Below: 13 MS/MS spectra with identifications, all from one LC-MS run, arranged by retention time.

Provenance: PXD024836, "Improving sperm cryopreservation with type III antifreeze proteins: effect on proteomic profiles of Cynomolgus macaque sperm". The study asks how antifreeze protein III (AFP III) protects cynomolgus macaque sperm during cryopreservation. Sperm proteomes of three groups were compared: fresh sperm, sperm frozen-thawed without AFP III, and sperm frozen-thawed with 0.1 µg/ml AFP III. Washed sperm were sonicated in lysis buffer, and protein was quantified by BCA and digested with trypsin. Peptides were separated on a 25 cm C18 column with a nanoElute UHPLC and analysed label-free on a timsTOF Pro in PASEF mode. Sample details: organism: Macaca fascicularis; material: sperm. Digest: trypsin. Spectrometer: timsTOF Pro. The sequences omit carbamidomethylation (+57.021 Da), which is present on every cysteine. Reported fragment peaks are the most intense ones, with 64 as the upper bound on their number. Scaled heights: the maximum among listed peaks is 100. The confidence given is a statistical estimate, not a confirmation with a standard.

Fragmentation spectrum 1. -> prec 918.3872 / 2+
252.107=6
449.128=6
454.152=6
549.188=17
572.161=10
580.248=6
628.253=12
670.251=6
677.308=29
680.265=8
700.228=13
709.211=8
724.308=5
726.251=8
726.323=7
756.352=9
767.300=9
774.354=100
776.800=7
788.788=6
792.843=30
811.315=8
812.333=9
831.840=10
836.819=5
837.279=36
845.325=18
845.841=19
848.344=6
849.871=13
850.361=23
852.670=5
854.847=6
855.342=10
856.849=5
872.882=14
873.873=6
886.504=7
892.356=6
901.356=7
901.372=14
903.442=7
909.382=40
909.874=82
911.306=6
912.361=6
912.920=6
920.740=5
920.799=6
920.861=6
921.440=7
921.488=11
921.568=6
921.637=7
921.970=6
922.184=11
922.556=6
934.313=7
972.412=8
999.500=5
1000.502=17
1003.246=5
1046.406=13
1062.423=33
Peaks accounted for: y6+ = 774.354, p-NH3++ = 909.874, p-H2O++ = 909.382, b6+ = 837.279, b8+ = 1062.423, y12++ = 792.843, y5+ = 677.308, b13++ = 845.325, b4+ = 549.188, y13++ = 849.871, int PPCCI = 628.253, int NHCC = 572.161, b5+ = 709.211, b7+ = 934.313, b12++ = 788.788, y4+ = 580.248, b2+ = 252.107, b13-NH3++ = 836.819, y8+ = 999.500, y11++ = 724.308
Peptide: HNHCCQPKPPCCIK
Conf.: 99%

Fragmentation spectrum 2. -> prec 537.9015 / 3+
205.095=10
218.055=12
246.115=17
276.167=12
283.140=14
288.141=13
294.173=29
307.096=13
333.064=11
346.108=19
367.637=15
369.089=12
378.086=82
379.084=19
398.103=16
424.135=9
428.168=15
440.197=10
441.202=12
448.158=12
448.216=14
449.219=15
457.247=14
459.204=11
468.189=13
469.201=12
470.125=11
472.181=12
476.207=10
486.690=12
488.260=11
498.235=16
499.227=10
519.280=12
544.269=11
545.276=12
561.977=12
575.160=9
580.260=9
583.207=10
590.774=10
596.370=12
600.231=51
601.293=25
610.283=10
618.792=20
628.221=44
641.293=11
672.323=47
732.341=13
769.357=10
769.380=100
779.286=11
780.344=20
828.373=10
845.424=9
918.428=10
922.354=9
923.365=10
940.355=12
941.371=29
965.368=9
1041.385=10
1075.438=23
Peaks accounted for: y7+ = 769.380, int CGC = 378.086, y6+ = 672.323, y2+ = 294.173, y5+ = 601.293, y11++ = 618.792, y3+ = 457.247, y2-H2O+ = 276.167, b8+ = 940.355, y4+ = 544.269, y11-NH3++ = 610.283, int PAGSY = 476.207, b8-H2O+ isotope = 923.365, b8-H2O+ = 922.354, b5-H2O+ = 575.160
Peptide: SQCGCLHPAGSYFK
Conf.: 90%

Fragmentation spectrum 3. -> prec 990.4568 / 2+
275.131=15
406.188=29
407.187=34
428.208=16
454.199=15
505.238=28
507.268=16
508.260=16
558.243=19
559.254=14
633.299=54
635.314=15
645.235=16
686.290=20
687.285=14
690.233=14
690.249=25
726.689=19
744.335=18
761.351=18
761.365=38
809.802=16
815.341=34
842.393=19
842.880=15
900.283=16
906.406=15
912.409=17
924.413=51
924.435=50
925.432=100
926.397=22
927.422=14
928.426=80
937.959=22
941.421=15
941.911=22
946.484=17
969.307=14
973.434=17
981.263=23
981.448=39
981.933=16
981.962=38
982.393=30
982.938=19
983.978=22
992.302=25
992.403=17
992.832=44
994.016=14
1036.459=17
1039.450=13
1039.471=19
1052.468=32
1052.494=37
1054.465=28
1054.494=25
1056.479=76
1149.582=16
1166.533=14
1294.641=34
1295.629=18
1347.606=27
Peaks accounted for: b9+ = 928.426, b10+ = 1056.479, y5+ = 633.299, y7+ = 924.435, p-H2O++ = 981.448, y6+ = 761.365, y8+ = 1052.494, b8+ = 815.341, y3+ = 406.188, b12+ = 1347.606, b10-NH3+ = 1039.471, y6-NH3+ = 744.335, b4+ = 428.208, p-NH3++ = 981.933, b7+ = 687.285
Peptide: VAQEDGSQIQYQQVCAR
Conf.: 99%

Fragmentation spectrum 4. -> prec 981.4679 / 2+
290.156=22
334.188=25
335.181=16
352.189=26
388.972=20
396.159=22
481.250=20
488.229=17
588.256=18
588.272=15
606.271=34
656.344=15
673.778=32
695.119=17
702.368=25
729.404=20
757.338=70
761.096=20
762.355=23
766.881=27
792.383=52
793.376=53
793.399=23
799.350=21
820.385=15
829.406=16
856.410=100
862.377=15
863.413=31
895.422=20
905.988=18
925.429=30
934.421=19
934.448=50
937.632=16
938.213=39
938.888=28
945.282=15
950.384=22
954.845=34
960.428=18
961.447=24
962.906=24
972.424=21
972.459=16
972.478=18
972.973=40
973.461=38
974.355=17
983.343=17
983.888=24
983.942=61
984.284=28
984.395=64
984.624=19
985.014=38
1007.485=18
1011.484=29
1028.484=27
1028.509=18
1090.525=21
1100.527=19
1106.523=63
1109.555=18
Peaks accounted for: b7+ = 856.410, b6+ = 757.338, y11+ = 1106.523, y7+ = 792.383, y9+ = 934.448, p-NH3++ = 972.973, y8+ = 863.413, b3+ = 352.189, b3-H2O+ = 334.188, b4-H2O+ = 481.250, b9+ = 1028.509, p-H2O++ = 972.478
Peptide: LHTFEEVTAAASNSETVR
Conf.: 90%

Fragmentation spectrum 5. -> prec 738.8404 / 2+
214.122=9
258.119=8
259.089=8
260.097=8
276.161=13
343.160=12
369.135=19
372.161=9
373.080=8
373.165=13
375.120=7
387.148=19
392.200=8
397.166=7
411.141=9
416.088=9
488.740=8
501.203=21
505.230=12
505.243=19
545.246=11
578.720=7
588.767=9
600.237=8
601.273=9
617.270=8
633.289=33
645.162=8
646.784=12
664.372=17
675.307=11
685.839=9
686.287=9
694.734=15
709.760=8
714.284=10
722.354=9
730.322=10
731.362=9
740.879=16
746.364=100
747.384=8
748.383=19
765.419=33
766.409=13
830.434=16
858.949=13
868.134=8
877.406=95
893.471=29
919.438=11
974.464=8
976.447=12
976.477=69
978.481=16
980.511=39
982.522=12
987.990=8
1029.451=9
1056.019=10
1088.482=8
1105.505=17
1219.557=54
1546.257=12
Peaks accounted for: y6+ = 746.364, y7+ = 877.406, y8+ = 976.477, y10+ = 1219.557, y5+ = 633.289, b4+ = 501.203, y9+ = 1105.505, int NEV = 343.160, y4+ = 505.230, b6-NH3+ = 714.284, p-NH3++ = 730.322, y10-H2O++ = 601.273, b3+ = 372.161, b2+ = 258.119, y9-NH3+ = 1088.482, y8++ = 488.740
Peptide: AWNEVMLQNESR
Conf.: 99%

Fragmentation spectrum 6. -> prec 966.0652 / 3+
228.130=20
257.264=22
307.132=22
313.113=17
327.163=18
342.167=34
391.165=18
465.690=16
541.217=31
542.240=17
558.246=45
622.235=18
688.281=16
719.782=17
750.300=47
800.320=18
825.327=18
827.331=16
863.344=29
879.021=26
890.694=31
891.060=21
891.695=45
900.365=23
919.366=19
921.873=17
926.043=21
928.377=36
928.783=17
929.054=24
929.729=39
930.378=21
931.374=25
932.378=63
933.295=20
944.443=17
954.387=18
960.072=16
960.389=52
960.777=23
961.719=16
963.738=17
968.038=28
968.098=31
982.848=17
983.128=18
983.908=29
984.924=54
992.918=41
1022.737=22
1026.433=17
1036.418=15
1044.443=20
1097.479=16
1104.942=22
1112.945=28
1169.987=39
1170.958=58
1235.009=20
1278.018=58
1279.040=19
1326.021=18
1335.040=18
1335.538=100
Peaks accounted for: y21++ = 1278.018, p-NH3+++ = 960.389, y6+ = 750.300, b5+ = 558.246, y19++ = 1169.987, b3+ = 342.167, b5-NH3+ = 541.217, y16++ = 983.908, y14++ = 863.344, y18++ = 1112.945, b15++ = 900.365, b8+ = 930.378, b2+ = 228.130, y5+ = 622.235, y22++ = 1335.040, y22-H2O++ = 1326.021, b9-NH3+ = 1026.433, p-H2O+++ = 960.072, y9+ = 1097.479
Peptide: NLNSENEELQEHCAMAIYQCAEDK
Conf.: 90%

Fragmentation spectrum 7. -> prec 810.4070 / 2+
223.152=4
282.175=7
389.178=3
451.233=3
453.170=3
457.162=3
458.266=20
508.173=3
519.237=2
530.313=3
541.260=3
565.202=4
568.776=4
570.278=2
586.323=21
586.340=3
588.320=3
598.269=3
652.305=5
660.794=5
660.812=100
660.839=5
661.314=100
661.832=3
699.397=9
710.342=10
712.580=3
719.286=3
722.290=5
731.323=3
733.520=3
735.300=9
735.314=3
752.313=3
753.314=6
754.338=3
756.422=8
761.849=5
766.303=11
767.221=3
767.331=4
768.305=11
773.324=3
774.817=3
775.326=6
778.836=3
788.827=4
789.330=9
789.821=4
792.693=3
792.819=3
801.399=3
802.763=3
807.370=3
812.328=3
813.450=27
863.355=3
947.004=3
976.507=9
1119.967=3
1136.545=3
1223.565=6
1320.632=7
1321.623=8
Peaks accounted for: y13++ isotope = 661.314, y13++ = 660.812, y9+ = 813.450, y6+ = 586.323, y4+ = 458.266, y14++ = 710.342, y10+ = 976.507, y7+ = 699.397, y8+ = 756.422, b3-H2O+ = 282.175, y13+ = 1320.632, y12+ = 1223.565, y13-NH3++ = 652.305, y11++ = 568.776, int PSCYG = 565.202, b7+ = 807.370, y11+ = 1136.545, p-H2O++ = 801.399
Peptide: ISVPSCYGGIGAPVSR
Conf.: 99%

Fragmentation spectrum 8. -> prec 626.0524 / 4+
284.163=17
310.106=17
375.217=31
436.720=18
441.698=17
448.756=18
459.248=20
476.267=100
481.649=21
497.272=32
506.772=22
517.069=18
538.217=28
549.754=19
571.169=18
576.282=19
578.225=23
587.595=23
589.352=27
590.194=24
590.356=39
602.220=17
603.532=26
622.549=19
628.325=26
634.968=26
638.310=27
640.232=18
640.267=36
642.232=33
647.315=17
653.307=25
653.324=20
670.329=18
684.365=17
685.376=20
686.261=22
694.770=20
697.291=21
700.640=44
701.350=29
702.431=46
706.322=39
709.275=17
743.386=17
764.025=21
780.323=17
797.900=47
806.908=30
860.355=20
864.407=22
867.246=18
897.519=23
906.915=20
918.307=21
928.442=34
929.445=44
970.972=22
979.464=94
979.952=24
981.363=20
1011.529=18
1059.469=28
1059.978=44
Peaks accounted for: y4+ = 476.267, y14-NH3++ = 797.900, y6+ = 702.431, y18+++ = 706.322, y16++ = 928.442, y9-H2O++ = 497.272, y3+ = 375.217, y5+ = 589.352, y4-NH3+ = 459.248, y15+++ = 576.282, y8++ = 448.756, y9+ = 1011.529, y12++ = 684.365
Peptide: TLGLCTEDEDLKDDGHIITLDK
Conf.: 90%

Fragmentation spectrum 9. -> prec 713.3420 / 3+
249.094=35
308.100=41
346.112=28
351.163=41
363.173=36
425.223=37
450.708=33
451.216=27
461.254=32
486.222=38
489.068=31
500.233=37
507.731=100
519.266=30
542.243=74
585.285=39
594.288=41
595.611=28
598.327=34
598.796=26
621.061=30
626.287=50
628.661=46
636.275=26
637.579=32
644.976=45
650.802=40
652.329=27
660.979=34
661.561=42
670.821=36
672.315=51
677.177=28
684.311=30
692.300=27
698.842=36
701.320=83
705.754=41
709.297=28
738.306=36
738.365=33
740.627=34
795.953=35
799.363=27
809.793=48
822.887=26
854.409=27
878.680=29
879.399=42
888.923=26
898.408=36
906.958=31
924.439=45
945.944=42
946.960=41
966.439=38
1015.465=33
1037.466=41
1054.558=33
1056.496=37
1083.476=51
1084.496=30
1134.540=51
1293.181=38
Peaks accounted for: b9++ = 507.731, b10-H2O++ = 542.243, b10-H2O+ = 1083.476, y8+ = 924.439, y3+ = 425.223, b2+ = 249.094, b8++ = 450.708, y6+ = 738.365, y9++ = 519.266, b13-NH3++ = 692.300, b7+ = 799.363, b11-H2O++ = 598.796, y16++ = 888.923
Peptide: [Gln->pyro-Glu]-QHLSNHVTNSLADLEAFMK
Conf.: 90%

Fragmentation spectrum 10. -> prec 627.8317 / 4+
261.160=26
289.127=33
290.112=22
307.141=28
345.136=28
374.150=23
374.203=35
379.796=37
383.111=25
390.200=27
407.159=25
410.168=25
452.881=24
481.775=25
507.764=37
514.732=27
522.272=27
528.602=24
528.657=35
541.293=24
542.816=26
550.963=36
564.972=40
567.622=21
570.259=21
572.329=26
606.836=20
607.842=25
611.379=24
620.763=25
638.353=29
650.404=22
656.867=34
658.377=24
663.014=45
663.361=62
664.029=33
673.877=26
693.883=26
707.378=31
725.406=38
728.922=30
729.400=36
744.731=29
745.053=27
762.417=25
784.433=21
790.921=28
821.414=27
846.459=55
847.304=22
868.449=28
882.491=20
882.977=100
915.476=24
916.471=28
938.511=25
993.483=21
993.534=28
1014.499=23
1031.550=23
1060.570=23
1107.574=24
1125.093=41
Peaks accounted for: y14++ = 846.459, y12++ = 725.406, y11++ = 656.867, y2+ = 307.141, y17-H2O++ = 993.534, b3+ = 390.200, b2+ = 261.160, y9++ = 542.816, y16++ = 938.511, y2-NH3+ = 290.112
Peptide: LFEDQLALEHLDRPQLVALCK
Conf.: 90%

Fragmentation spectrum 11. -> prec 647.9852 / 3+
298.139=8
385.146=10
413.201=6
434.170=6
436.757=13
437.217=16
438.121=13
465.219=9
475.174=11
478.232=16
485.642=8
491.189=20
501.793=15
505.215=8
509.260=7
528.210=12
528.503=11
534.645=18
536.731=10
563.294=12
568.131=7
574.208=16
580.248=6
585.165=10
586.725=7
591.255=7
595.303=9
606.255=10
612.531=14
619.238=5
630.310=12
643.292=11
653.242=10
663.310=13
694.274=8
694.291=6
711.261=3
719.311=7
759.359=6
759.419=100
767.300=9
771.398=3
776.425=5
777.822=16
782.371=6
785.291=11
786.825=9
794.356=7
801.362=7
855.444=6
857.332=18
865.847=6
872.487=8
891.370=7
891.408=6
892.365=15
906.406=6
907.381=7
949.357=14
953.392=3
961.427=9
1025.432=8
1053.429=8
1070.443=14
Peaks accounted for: y7+ = 759.419, b9+ = 1070.443, y8++ = 436.757, y5+ = 563.294, y8+ = 872.487, b9-NH3+ = 1053.429, b8+ = 907.381, y14-H2O++ = 782.371, int PVSE = 413.201
Peptide: VNFGPYDNYIPVSELSK
Conf.: 90%

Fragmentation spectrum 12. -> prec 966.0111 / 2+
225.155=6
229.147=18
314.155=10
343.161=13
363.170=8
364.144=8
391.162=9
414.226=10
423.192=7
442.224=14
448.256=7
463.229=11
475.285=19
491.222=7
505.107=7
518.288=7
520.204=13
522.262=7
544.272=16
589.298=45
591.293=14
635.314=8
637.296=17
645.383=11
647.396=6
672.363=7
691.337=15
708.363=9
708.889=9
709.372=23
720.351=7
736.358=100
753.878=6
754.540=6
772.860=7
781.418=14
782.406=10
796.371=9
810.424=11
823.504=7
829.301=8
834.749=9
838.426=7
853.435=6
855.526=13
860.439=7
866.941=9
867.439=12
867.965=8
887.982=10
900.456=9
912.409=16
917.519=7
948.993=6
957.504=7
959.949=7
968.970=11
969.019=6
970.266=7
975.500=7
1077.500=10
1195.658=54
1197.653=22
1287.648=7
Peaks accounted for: b7+ = 736.358, y11+ = 1195.658, b6+ = 589.298, y4+ = 475.285, b5+ = 442.224, y8+ = 855.526, y16++ isotope = 867.439, int AFFP = 463.229, y6+ = 645.383, a7+ = 708.363, y16++ = 866.941, p-NH3++ = 957.504
Peptide: VVDGAFFPNEPLGLLSQK
Conf.: 90%

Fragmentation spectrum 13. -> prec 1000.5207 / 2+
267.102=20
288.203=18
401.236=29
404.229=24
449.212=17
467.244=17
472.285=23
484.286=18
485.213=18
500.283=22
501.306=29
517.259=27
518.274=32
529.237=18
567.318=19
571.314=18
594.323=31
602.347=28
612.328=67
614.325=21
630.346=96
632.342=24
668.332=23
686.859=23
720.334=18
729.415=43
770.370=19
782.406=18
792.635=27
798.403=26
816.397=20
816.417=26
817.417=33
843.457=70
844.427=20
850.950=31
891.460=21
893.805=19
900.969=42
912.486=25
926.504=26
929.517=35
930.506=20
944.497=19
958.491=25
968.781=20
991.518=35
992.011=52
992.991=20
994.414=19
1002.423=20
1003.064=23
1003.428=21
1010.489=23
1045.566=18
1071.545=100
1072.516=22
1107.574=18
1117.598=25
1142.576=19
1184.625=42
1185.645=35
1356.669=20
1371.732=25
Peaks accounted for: y9+ = 1071.545, b6+ = 630.346, y7+ = 843.457, b6-H2O+ = 612.328, p-NH3++ = 992.011, y6+ = 729.415, y10+ = 1184.625, b8+ = 929.517, p-H2O++ = 991.518, a6+ = 602.347, b5+ = 517.259, b7+ = 816.417, b7-H2O+ = 798.403, b8-NH3+ = 912.486, int SLWL = 500.283, y15-H2O++ = 891.460, y2+ = 288.203
Peptide: SLTQSLWLNNNVLNDLR
Conf.: 90%